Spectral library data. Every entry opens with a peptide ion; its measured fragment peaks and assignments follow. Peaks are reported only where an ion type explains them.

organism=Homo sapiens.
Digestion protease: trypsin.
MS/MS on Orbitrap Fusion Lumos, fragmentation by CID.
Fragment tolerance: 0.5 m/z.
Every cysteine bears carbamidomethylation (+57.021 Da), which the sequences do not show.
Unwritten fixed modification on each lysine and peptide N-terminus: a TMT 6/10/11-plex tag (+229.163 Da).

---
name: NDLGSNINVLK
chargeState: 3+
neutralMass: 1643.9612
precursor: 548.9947
data:
  351.79: 3  # y(4)^2
  376.30: 29  # y(1)
  377.30: 2  # y(1) isotope
  415.76: 2  # b(6)^2
  472.33: 22  # b(7)^2 or y(2)-17
  489.36: 53  # y(2)
  490.33: 5  # y(2) isotope
  529.25: 9  # b(8)^2
  572.34: 2  # b(3)
  578.90: 100  # b(9)^2
  588.42: 6  # y(3)
  635.47: 23  # b(10)^2
  702.48: 13  # y(4)
  703.50: 1  # y(4) isotope
  830.42: 8  # b(6)
  831.39: 1  # b(6) isotope
  943.46: 4  # b(7)
  1057.53: 2  # b(8)
How sure: high, 99%